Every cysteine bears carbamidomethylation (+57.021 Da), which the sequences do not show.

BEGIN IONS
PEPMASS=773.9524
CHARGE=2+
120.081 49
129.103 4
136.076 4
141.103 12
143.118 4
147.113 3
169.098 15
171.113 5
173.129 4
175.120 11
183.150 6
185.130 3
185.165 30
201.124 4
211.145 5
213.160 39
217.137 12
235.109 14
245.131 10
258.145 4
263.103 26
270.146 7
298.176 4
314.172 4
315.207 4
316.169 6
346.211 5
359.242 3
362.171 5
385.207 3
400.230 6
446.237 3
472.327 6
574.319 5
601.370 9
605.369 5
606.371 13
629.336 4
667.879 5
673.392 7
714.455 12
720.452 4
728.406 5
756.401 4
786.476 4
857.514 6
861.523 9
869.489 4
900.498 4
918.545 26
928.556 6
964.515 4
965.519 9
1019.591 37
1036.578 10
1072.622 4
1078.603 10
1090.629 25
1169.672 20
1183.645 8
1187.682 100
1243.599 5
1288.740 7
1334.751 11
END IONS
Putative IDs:
  VLFPATGFLELALR (almost certain, 99%)
Molecular formula: C75H119N17O18; Calculated mass: 1545.8919 Da; Mass error: -1.1 ppm; Intensity explained: 67%; Cleavages seen: 11 of 13; Protein match: Phenolphthiocerol synthesis polyketide synthase type I Pks15/1 (SRIMR7_01755, A0ABY3YSW9); Residues: 960-973; Precursor neutral mass: 1545.890 Da; Order not fixed by the main ion series: V1-L2, A12-L13
Assigned peaks: 120.081 imm(F), 141.103 internal PA-28, 169.098 internal PA, 175.120 y1, 185.130 internal LA, 185.165 a2, 213.160 b2, 217.137 internal FP-28, 245.131 internal FP, 270.146 internal PAT, 314.172 internal ELA, 316.169 internal FPA, 359.242 y3, 472.327 y4, 601.370 y5, 667.879 y12^2, 714.455 y6, 861.523 y7, 918.545 y8, 1019.591 y9, 1072.622 y10-18, 1090.629 y10, 1169.672 y11-18, 1187.682 y11, 1334.751 y12

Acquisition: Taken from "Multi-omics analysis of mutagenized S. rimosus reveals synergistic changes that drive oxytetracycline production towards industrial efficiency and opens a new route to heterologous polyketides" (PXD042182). Sample source (organism): Streptomyces rimosus subsp. rimosus. Recorded for this sample: material: cells. Cleavage enzyme: trypsin. The mass spectrometer used for acquisition was Q Exactive HF. Multiply charged fragments may be listed at their singly charged m/z, since the data were charge-deconvoluted.